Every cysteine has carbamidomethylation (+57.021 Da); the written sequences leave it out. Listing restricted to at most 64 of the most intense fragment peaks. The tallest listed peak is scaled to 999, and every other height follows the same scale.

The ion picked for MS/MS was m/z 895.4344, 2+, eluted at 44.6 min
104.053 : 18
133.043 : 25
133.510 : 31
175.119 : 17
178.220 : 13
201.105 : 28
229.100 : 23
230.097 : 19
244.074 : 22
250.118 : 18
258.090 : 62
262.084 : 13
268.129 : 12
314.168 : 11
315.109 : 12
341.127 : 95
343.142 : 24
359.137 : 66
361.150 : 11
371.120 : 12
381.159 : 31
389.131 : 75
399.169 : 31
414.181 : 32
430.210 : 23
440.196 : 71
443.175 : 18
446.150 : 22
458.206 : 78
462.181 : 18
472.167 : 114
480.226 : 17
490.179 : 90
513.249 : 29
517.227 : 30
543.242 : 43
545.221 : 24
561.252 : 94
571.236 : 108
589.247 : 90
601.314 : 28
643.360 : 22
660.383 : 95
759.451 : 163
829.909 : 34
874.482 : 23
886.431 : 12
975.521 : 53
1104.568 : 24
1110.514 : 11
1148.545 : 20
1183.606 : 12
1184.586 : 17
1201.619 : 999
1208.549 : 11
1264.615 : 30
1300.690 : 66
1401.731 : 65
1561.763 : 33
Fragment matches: 175.119 = y1 +R | 660.383 = y5 | 759.451 = y6 +V | 874.482 = y7 +D | 975.521 = y8 +T | 1104.568 = y9 +E | 1201.619 = y10 +P | 601.314 = y10(2+) | 1300.690 = y11 +V | 1401.731 = y12 +T | 1561.763 = y13 +C | 829.909 = y14(2+) +P | 229.100 = b2 +MP | 389.131 = b3 +C | 490.179 = b4 +T | 589.247 = b5 +V | 643.360 = y5-NH3 | 1183.606 = y10-H2O | 1184.586 = y10-NH3 | 371.120 = b3-H2O | 472.167 = b4-H2O | 571.236 = b5-H2O | 201.105 = a2 | 462.181 = a4 | 561.252 = a5 | 886.431 = parent-H2O(2+) | 230.097 = internal PC-CO | 244.074 = internal CT-H2O | 258.090 = internal PC | 262.084 = internal CT | 341.127 = internal PCT-H2O | 343.142 = internal CTV-H2O | 359.137 = internal PCT | 361.150 = internal CTV | 443.175 = internal PETD | 458.206 = internal PCTV | 104.053 = immonium M | 133.043 = immonium C(cam)
Ranked matches:
1. MPCTVPETDVPQLFR (0.99)
Modifications: only the fixed ones
Molecular formula: C78H124N20O24S2
Calculated monoisotopic mass: 1788.8539 Da
Explained intensity: 84%
Bonds covered: 11 of 14
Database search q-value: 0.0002
Precursor neutral mass: 1788.854 Da
Residues whose order the peaks leave open: P11-F14

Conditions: The sample: run type: standard; material: synthetic tryptic peptide pool. Instrument used: Orbitrap Fusion ETD. Fragmentation used: HCD. The peptides are synthetic standards.